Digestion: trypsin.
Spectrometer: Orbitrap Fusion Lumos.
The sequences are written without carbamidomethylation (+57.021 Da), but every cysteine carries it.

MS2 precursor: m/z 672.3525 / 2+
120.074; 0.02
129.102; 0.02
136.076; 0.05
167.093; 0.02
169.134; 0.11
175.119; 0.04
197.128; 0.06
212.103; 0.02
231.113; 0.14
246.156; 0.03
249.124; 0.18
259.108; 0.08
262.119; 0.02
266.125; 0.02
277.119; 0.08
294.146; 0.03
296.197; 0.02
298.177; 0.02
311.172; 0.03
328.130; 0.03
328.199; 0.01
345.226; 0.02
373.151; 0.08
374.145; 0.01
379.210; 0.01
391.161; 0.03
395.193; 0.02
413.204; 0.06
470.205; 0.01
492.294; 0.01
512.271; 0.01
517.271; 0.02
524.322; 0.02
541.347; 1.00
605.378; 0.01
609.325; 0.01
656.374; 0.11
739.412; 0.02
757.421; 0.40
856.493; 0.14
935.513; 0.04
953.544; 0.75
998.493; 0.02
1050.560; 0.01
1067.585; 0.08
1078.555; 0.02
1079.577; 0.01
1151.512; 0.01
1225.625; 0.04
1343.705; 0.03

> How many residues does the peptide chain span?
Length: 12 residues.

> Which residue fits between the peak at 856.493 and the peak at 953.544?
The difference is 97.051, which corresponds to proline (P), residue mass 97.053.

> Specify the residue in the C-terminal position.
R, that is, arginine.

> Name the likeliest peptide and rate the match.
EFNPVTDPVVAR
Confidence in the match: 99%
Close rivals: none close

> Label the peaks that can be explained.
* 541.347 = y5
* 953.544 = y9
* 757.421 = y7
* 249.124 = a2
* 856.493 = y8
* 169.134 = PV-CO internal
* 656.374 = y6
* 1067.585 = y10
* 277.119 = b2
* 373.151 = b3-H2O
* 259.108 = b2-H2O
* 197.128 = PV internal
* 413.204 = PVTD internal
* 175.119 = y1
* 246.156 = y2
* 1343.705 = prec
* 311.172 = NPV internal
* 391.161 = b3
* 262.119 = FN internal
* 298.177 = PVT internal
* 524.322 = y5-NH3
* 345.226 = y3
* 739.412 = y7-H2O
* 212.103 = NP internal
* 296.197 = PVV internal
* 328.199 = y3-NH3
* 1050.560 = y10-NH3
* 470.205 = b4-H2O
* 609.325 = PVTDPV internal
* 379.210 = y7(2+)

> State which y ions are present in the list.
y1, y2, y3, y5, y6, y7, y8, y9 and y10.

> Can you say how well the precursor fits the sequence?
Compared with the calculated m/z (672.3513), the error amounts to +1.7 ppm.

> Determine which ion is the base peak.
m/z 541.347 corresponds to y5, i.e. the last 5 residues (PVVAR), charge 1+.

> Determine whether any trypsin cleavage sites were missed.
The peptide contains none.